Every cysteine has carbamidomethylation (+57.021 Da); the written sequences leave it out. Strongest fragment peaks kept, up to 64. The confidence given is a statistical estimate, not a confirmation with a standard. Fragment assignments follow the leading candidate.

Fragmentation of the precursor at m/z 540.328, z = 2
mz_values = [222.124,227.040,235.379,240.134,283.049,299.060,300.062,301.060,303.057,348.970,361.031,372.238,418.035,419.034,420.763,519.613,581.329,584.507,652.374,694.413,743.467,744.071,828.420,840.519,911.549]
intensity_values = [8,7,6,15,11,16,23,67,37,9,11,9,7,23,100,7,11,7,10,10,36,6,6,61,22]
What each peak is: {"y6": 743.467, "y6++": 372.238, "y7": 840.519, "y7++": 420.763, "y8": 911.549, "b3": 240.134, "b3-H2O": 222.124, "internal PPSK[+72.0211]V": 581.329, "internal PPSK[+72.0211]VI": 694.413}
Proposed peptide: APAPPSK[+72.0211]VIK [35%]; alternatively other [65%]
Observed mass: 1078.641 Da

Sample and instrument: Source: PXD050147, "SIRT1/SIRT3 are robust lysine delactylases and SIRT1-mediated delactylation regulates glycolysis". The material is from Homo sapiens. Enzyme used for proteolysis: trypsin. The fragmentation method was HCD, and the measurements were made on Q Exactive HF.